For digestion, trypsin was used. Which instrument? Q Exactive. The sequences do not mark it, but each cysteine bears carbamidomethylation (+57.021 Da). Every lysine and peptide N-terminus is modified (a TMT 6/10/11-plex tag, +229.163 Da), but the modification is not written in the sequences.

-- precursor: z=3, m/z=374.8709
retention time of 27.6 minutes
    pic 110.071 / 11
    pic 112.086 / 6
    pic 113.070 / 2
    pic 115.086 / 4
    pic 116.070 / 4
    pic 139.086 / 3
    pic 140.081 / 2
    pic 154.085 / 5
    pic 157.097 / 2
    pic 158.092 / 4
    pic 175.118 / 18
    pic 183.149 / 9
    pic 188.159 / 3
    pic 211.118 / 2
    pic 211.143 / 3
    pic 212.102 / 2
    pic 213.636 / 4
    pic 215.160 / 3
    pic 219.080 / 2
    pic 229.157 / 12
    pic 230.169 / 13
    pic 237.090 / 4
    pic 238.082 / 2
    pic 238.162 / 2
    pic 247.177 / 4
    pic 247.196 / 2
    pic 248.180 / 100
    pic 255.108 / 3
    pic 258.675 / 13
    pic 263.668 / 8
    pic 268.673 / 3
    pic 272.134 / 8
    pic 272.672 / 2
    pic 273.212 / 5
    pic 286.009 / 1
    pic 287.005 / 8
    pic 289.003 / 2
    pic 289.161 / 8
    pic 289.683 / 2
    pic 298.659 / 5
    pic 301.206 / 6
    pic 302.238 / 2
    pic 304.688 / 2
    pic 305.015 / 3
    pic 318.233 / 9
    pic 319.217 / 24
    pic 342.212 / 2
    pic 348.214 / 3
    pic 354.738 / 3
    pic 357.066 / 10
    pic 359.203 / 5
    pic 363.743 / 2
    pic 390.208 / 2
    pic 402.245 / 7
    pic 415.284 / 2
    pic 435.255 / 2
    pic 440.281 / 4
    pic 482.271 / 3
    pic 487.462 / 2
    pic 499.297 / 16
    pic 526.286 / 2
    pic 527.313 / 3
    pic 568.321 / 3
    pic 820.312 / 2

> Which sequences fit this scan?
1) ARS[Phospho]PINR - 99%

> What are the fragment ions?
112.086 imm R-NH3, 158.092 y1-NH3, 175.118 y1, 229.157 b2++, 230.169 cleaved tag, 263.668 b3-H3PO4++, 272.134 y2-NH3, 273.212 a1, 289.161 y2, 301.206 b1, 342.212 prec-H3PO4+++, 402.245 y3, 440.281 b2-NH3, 482.271 y4-NH3, 499.297 y4, 568.321 y5-H3PO4